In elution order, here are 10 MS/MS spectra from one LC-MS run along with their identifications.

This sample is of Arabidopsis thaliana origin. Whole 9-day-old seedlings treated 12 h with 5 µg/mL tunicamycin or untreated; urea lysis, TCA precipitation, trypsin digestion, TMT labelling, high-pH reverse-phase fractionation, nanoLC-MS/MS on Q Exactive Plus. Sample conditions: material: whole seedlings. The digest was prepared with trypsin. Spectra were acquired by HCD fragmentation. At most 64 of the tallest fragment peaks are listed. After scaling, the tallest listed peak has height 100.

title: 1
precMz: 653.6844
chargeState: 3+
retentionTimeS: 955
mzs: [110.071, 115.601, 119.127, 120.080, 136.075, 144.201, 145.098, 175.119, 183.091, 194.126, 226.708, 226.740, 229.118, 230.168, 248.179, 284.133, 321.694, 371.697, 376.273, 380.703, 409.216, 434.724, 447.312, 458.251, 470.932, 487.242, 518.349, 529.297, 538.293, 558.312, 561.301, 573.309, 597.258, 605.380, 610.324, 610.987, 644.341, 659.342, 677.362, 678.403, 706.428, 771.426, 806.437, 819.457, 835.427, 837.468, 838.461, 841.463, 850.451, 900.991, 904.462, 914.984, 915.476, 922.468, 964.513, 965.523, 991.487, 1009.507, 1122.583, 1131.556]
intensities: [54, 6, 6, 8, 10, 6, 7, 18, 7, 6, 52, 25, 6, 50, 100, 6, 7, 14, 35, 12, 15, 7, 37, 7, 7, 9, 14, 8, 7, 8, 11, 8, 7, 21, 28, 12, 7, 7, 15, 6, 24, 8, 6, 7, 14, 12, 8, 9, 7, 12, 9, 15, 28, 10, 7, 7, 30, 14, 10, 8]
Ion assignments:
- y1 +K(+229.16), 376.273
- y2 +A, 447.312
- y3 +A, 518.349
- y4 +S, 605.380
- y5 +T, 706.428
- y6 +M, 837.468
- b5, 677.362
- b7 +TG, 835.427
- b8 +S, 922.468
- b9 +S, 1009.507
- b10 +I, 1122.583
- y6-H2O, 819.457
- b4-H2O, 558.312
- b8-H2O, 904.462
- b9-H2O, 991.487
- intact tag, 230.168
- y6 isotope, 838.461
Suggested sequence: (+229.16)-TGSTTTGSSIMTSAAK(+229.16)
Chance of being right: 0.99
Alternatives: none close
Source protein: Aminoaldehyde dehydrogenase ALDH10A9, peroxisomal (ALDH10A9, Q9STS1)
Taxon: Arabidopsis thaliana
Cleavage: one end was not made by the enzyme

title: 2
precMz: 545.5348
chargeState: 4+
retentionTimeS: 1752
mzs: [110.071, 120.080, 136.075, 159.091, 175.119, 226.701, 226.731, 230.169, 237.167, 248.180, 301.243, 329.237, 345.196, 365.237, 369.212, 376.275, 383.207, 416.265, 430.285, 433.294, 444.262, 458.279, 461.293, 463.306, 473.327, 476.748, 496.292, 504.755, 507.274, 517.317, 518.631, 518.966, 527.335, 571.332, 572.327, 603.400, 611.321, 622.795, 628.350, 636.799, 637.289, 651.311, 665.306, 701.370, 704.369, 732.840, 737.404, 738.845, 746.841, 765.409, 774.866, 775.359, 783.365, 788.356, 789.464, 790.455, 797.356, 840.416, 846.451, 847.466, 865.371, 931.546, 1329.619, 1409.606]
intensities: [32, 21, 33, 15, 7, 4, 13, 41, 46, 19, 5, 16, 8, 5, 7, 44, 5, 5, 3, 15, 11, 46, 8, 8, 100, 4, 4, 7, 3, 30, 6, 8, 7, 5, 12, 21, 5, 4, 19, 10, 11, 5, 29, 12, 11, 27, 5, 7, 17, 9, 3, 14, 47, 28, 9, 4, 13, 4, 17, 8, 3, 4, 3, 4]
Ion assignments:
- y1 +K(+229.16), 376.275
- y2 +P, 473.327
- y2^2, 237.167
- y8^2, 611.321
- y10^2 +SV, 704.369
- b1 +(+229.16)-D, 345.196
- b2 +V, 444.262
- b3 +Q, 572.327
- b4 +E, 701.370
- b10, 1329.619
- a2, 416.265
- Y immonium, 136.075
- intact tag, 230.169
Suggested sequence: (+229.16)-DVQEASVYEGYTLPK(+229.16) + a sodium ion in place of a proton (+21.982 Da) (site open)
Chance of being right: 0.90
Alternatives: none close

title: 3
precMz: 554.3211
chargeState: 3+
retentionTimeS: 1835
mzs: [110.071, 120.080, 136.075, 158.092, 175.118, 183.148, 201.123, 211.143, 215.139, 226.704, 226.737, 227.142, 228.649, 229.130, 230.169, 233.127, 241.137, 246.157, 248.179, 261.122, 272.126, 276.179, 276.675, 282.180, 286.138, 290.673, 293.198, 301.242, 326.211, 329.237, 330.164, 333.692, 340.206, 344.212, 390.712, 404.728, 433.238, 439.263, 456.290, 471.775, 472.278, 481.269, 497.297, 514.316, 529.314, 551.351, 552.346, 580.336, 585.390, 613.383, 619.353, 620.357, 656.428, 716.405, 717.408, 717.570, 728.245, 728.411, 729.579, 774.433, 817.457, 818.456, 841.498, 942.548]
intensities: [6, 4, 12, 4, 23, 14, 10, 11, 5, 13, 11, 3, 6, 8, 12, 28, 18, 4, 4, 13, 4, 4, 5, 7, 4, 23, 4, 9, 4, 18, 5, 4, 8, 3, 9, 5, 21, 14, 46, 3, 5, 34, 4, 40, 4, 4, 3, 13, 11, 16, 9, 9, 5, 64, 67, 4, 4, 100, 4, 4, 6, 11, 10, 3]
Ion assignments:
- y1 +R, 175.118
- y2 +A, 246.157
- y4 +PI, 456.290
- y4^2, 228.649
- y5 +Y, 619.353
- y6 +P, 716.405
- y7 +T, 817.457
- b1 +(+229.16)-V, 329.237
- b3 +QG, 514.316
- b4 +V, 613.383
- b5 +D, 728.411
- b6 +I, 841.498
- b7 +T, 942.548
- y1-NH3, 158.092
- y2-NH3, 229.130
- y4-NH3, 439.263
- a1, 301.242
- a4, 585.390
- int. PI-CO, 183.148
- int. PI, 211.143
- int. IT, 215.139
- int. PY-CO, 233.127
- int. PY, 261.122
- int. GVD, 272.126
- int. PIA, 282.180
- int. DIT, 330.164
- Y immonium, 136.075
- intact tag, 230.169
- y5 isotope, 620.357
- y6 isotope, 717.408
- y7 isotope, 818.456
Suggested sequence: (+229.16)-VQGVDITPYPIAR as its M+3 isotope
Chance of being right: 0.99
Alternatives: none close

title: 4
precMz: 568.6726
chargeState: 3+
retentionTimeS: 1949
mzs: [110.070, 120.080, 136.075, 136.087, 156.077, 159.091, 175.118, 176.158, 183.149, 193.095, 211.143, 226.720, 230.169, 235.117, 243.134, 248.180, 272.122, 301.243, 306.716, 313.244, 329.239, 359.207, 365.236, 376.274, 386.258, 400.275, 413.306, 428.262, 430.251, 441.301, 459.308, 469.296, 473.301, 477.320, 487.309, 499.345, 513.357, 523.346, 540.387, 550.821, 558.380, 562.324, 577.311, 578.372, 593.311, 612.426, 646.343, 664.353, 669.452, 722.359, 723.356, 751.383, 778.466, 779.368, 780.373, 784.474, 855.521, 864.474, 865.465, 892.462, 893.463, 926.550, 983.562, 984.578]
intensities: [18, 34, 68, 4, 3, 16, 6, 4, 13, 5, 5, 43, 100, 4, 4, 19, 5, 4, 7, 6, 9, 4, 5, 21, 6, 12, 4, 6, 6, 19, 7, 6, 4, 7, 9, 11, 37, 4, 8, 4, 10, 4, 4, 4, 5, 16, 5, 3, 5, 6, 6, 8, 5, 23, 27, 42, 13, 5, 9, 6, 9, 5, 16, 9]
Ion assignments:
- y1 +K(+229.16), 376.274
- y2 +T(-18.01), 459.308
- y3 +V, 558.380
- y5 +GY, 778.466
- b1 +(+229.16)-V, 329.239
- b2 +A, 400.275
- b3 +L, 513.357
- b4 +V, 612.426
- b5 +G, 669.452
- b6 +D, 784.474
- b7 +A, 855.521
- b8 +A, 926.550
- b9 +G, 983.562
- y2-H2O, 441.301
- a1, 301.243
- int. VGD, 272.122
- Y immonium, 136.075
- intact tag, 230.169
- b9 isotope, 984.578
Suggested sequence: (+229.16)-VALVGDAAGYVT(-18.01)K(+229.16)
Chance of being right: 0.85
Alternatives: none close
Source protein: Geranylgeranyl diphosphate reductase, chloroplastic (CHLP, Q9CA67)
Taxon: Arabidopsis thaliana

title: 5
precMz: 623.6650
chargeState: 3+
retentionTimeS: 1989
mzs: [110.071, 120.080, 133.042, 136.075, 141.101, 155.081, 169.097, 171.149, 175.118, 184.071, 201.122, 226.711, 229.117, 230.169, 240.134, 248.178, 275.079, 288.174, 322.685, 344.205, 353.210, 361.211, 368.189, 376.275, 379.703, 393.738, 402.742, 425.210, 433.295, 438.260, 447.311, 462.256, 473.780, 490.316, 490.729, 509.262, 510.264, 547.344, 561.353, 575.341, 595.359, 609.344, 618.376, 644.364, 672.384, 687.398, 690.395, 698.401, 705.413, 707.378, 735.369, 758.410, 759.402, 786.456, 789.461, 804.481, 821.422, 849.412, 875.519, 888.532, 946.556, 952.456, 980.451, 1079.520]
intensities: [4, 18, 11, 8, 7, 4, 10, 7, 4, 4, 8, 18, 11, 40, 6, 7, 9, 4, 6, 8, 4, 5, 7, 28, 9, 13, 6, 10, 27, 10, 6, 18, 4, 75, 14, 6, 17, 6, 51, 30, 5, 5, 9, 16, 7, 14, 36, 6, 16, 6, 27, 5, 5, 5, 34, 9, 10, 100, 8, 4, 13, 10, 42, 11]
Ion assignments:
- y1 +K(+229.16), 376.275
- y2 +G, 433.295
- y3 +G, 490.316
- y4 +A, 561.353
- y5 +E, 690.395
- y6 +V, 789.461
- y7 +V, 888.532
- b1 +(+229.16)-M, 361.211
- b2 +T, 462.256
- b3 +L, 575.341
- b4 +C(+57.02), 735.369
- b5 +N, 849.412
- b6 +M, 980.451
- b7 +V, 1079.520
- y5-H2O, 672.384
- a3, 547.344
- a4, 707.378
- a5, 821.422
- a6, 952.456
- int. VE-CO, 201.122
- int. VE, 229.117
- int. C(+57.02)N, 275.079
- C(cam) immonium, 133.042
- intact tag, 230.169
Suggested sequence: (+229.16)-MTLC(+57.02)NMVVEAGGK(+229.16) as its M+1 isotope
Chance of being right: 0.99
Alternatives: none close

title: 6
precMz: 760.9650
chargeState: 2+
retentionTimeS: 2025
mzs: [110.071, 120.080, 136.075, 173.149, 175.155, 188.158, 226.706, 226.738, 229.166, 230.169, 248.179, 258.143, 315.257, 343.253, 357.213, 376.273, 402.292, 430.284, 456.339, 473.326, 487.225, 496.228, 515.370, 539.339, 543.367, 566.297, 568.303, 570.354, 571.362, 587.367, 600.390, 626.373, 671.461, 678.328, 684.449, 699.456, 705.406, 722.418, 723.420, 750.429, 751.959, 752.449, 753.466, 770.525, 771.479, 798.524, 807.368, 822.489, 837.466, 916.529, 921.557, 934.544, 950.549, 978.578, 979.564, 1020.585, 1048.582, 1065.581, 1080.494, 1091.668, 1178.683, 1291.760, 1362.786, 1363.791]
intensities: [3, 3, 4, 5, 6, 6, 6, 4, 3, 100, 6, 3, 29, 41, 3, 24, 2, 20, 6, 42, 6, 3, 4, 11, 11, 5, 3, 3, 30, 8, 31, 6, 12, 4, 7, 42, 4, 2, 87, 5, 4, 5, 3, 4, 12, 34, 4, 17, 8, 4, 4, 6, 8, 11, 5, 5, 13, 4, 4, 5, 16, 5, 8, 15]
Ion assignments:
- y1 +K(+229.16), 376.273
- y2 +Y, 539.339
- y3 +S, 626.373
- y4 +P, 723.420
- y5 +V, 822.489
- y6 +V, 921.557
- y7 +G, 978.578
- y8 +L, 1091.668
- y9 +S, 1178.683
- b1 +(+229.16)-I, 343.253
- b2 +S, 430.284
- b3 +L, 543.367
- b4 +G, 600.390
- b5 +V, 699.456
- b6 +V, 798.524
- y4-H2O, 705.406
- a1, 315.257
- a2, 402.292
- a3, 515.370
- a5, 671.461
- a6, 770.525
- int. SLG, 258.143
- int. SLGV, 357.213
- Y immonium, 136.075
- intact tag, 230.169
Suggested sequence: (+229.16)-ISLGVVPSYK(+229.16)
Chance of being right: 0.90
Alternatives: none close

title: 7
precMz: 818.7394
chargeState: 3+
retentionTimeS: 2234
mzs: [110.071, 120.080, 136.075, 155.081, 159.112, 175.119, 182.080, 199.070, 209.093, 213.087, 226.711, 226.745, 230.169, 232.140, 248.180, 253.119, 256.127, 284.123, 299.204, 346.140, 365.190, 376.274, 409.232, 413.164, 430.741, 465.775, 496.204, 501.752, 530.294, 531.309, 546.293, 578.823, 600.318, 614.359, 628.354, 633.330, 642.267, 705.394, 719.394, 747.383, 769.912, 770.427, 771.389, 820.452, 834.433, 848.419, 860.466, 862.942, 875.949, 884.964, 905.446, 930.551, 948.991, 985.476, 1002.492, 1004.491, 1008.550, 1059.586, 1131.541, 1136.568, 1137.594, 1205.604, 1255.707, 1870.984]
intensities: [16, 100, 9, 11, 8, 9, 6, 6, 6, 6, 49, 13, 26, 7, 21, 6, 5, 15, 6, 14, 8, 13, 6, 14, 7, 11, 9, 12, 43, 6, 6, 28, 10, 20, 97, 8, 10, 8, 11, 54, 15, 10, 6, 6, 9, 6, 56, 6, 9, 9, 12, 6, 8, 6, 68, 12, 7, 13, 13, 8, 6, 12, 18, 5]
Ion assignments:
- y1 +R, 175.119
- y2 +G, 232.140
- y5 +SNI, 546.293
- y6 +S, 633.330
- y8 +SQ, 848.419
- y9 +G, 905.446
- y10 +P, 1002.492
- y10^2, 501.752
- y11 +E, 1131.541
- b4, 600.318
- b5 +F, 747.383
- b6 +L, 860.466
- b8 +FE, 1136.568
- y10-NH3, 985.476
- b9-H2O, 1205.604
- a5, 719.394
- int. APS, 256.127
- int. EPG, 284.123
- F immonium, 120.080
- intact tag, 230.169
Suggested sequence: (+229.16)-DAPSFLFESVEPGSQSSNIGR as its M+1 isotope
Chance of being right: 0.99
Alternatives: none close

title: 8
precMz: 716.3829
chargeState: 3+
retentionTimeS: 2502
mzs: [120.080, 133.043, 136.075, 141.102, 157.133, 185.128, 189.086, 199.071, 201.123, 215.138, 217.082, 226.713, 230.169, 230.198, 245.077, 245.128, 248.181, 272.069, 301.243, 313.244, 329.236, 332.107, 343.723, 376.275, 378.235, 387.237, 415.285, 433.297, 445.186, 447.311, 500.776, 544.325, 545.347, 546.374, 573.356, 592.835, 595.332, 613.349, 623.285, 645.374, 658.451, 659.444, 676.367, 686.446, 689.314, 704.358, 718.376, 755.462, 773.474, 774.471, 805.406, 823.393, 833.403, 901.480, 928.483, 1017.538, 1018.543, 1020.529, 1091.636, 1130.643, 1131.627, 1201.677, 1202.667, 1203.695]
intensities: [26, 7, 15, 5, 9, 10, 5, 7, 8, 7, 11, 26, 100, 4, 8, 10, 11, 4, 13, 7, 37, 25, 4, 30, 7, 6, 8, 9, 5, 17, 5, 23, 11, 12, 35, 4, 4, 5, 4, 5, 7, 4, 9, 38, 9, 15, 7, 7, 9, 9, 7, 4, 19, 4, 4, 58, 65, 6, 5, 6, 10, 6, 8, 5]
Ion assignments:
- y1 +K(+229.16), 376.275
- y2 +G, 433.297
- y3 +E(-18.01), 544.325
- y4 +C(+57.02), 704.358
- y5 +E, 833.403
- b1 +(+229.16)-V, 329.236
- b3 +PF, 573.356
- b4 +I, 686.446
- b5 +S, 773.474
- b7 +ED, 1017.538
- b8 +I, 1130.643
- b9 +A, 1201.677
- y2-H2O, 415.285
- y6-H2O, 928.483
- b5-H2O, 755.462
- a1, 301.243
- a4, 658.451
- int. IA-CO, 157.133
- int. IA, 185.128
- int. SE-CO, 189.086
- int. SE-H2O, 199.071
- int. IS, 201.123
- int. SE, 217.082
- int. ED, 245.077
- int. PF, 245.128
- int. C(+57.02)E(-18.01), 272.069
- int. SED, 332.107
- int. ISED, 445.186
- int. PFISED, 689.314
- F immonium, 120.080
- C(cam) immonium, 133.043
- intact tag, 230.169
- a4 isotope, 659.444
- b7 isotope, 1018.543
- b9 isotope, 1202.667
Suggested sequence: (+229.16)-VPFISEDIALEC(+57.02)E(-18.01)GK(+229.16)
Chance of being right: 0.90
Alternatives: none close
Source protein: Photosystem I reaction center subunit N, chloroplastic (PSAN, P49107)
Taxon: Arabidopsis thaliana

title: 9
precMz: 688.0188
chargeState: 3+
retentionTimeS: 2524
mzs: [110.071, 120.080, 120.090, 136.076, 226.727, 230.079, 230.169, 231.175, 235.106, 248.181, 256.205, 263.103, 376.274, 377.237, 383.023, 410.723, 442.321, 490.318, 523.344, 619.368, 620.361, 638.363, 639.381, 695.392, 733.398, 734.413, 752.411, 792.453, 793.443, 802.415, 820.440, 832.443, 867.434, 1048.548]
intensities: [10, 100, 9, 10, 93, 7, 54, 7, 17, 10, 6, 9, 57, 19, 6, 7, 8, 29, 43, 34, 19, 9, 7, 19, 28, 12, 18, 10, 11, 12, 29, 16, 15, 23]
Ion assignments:
- y1 +K(+229.16), 376.274
- y2 +F, 523.344
- y3 +D, 638.363
- y4 +G, 695.392
- y5 +G, 752.411
- y6 +N(+0.98), 867.434
- b1 +(+229.16)-F, 377.237
- b2 +L, 490.318
- b3 +E, 619.368
- b4 +N, 733.398
- b5 +S, 820.440
- b7 +LD, 1048.548
- y3-H2O, 620.361
- y5-H2O, 734.413
- b5-H2O, 802.415
- a5, 792.453
- int. N(+0.98)GG, 230.079
- int. DF-CO, 235.106
- int. DF, 263.103
- F immonium, 120.080
- intact tag, 230.169
- intact tag isotope, 231.175
Suggested sequence: (+229.16)-FLENSLDFN(+0.98)GGDFK(+229.16)
Chance of being right: 0.90
Alternatives: none close

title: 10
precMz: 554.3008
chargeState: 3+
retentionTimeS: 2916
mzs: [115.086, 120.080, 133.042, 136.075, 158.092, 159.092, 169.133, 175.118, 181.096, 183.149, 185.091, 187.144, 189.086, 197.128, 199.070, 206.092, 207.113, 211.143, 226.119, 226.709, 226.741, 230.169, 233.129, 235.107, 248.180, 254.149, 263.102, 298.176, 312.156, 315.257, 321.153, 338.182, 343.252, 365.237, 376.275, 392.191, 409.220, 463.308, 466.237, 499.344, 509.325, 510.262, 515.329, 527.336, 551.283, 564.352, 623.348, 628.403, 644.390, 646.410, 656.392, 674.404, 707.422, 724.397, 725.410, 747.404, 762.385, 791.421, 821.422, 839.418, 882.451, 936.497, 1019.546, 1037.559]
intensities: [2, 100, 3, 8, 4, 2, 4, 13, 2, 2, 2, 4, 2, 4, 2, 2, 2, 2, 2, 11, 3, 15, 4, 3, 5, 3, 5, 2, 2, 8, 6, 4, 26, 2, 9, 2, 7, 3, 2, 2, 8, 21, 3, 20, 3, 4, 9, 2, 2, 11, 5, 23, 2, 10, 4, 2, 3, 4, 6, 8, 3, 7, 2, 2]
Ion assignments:
- y1 +R, 175.118
- y2 +Y, 338.182
- y3 +A, 409.220
- y4 +T, 510.262
- y5 +L, 623.348
- y6 +T, 724.397
- y7 +D, 839.418
- b1 +(+229.16)-L, 343.252
- b3 +PS, 527.336
- b4 +F, 674.404
- b6 +FD, 936.497
- y1-NH3, 158.092
- y2-NH3, 321.153
- y3-NH3, 392.191
- y7-H2O, 821.422
- b3-H2O, 509.325
- b4-H2O, 656.392
- b7-H2O, 1019.546
- a1, 315.257
- a3, 499.344
- a4, 646.410
- int. PS, 185.091
- int. SF-CO, 207.113
- int. SF, 235.107
- int. FD, 263.102
- F immonium, 120.080
- Y immonium, 136.075
- intact tag, 230.169
- y6 isotope, 725.410
Suggested sequence: (+229.16)-LPSFFDTLTAYR as its M+1 isotope
Chance of being right: 0.99
Alternatives: none close